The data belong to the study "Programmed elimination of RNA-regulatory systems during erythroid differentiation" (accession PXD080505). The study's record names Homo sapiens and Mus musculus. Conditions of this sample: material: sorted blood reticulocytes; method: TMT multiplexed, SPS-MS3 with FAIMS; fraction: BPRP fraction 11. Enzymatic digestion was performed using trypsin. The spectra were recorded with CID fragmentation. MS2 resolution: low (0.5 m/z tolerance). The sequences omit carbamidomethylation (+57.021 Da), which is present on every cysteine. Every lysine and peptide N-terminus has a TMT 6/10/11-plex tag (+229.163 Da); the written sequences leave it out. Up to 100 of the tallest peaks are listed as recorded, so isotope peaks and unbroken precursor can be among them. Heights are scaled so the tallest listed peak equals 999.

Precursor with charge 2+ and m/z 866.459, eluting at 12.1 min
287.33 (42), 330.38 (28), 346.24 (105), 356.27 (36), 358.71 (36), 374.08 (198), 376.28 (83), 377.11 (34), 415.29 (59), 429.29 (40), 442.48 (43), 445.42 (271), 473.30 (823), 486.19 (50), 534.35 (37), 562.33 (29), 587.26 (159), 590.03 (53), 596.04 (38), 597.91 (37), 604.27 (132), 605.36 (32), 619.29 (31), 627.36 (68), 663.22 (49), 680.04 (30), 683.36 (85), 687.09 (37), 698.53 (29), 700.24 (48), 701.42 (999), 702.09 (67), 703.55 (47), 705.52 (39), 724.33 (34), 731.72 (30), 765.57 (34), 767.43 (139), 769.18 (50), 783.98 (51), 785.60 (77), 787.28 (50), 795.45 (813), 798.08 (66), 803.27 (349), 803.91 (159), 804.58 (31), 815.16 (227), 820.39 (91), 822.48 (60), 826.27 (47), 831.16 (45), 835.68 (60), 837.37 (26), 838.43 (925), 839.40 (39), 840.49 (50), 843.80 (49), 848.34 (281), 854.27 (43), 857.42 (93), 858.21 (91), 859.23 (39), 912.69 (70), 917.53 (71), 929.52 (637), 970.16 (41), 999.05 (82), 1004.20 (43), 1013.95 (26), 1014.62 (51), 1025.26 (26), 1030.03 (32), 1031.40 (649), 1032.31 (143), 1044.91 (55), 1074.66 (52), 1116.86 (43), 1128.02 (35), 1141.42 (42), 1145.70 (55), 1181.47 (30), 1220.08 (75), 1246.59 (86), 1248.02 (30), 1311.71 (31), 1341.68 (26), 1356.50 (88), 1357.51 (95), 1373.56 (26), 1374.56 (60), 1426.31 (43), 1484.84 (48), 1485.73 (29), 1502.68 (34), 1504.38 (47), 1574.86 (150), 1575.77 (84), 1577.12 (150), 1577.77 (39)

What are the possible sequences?
QQTTDNNPPMK (high)

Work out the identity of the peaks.
* 376.28 = y1+
* 486.19 = b2+
* 587.26 = b3+
* 604.27 = y3+
* 605.36 = y3+ 13C
* 683.36 = y4-H2O+
* 701.42 = y4+
* 803.27 = b5+
* 815.16 = y5+
* 857.42 = p-H2O++
* 917.53 = b6+
* 929.52 = y6+
* 1031.40 = b7+
* 1032.31 = b7+ 13C
* 1246.59 = y9+
* 1356.50 = b10+
* 1357.51 = y10-NH3+
* 1374.56 = y10+